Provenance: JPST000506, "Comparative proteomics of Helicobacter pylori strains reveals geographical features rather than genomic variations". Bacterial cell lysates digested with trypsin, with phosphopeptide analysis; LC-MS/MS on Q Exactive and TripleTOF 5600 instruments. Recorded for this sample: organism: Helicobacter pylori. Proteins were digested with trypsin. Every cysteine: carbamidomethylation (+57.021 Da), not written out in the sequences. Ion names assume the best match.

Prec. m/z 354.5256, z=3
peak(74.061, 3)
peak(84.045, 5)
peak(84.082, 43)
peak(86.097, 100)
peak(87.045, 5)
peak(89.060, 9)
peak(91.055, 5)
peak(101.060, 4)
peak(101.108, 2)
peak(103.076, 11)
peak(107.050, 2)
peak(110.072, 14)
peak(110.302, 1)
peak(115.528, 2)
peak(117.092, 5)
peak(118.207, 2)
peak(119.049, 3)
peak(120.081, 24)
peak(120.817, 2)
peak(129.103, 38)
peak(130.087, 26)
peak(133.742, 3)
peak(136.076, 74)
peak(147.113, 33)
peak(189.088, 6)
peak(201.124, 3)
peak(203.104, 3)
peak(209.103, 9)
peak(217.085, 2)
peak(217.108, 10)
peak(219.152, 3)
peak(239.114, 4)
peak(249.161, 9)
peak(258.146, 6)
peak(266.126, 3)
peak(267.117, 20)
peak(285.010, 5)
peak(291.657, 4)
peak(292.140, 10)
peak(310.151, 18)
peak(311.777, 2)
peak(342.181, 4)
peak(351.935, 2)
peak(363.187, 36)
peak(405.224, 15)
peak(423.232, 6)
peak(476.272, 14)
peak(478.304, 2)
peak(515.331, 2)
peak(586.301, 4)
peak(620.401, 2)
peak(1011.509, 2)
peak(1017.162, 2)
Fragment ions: 74.061: y1++, 84.045: imm. E-H2O, 84.082: imm. K-NH3, 86.097: imm. L/I, 101.108: imm. K, 110.072: imm. H, 129.103: y1-H2O, 130.087: y1-NH3, 136.076: imm. Y, 147.113: y1, 201.124: int IS, 209.103: b2, 239.114: int HT, 258.146: y2-H2O, 292.140: b3-H2O, 310.151: b3, 363.187: y3, 405.224: b4-H2O, 423.232: b4, 476.272: y4, 586.301: b5
Peptide call: AHTLYISEK
How sure: 0.99
Mods: none; Mass error: -0.3 ppm; Matched intensity: 74%; Bond coverage: 6 of 8; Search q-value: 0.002; Residues whose order the peaks leave open: A1-H2, S7-E8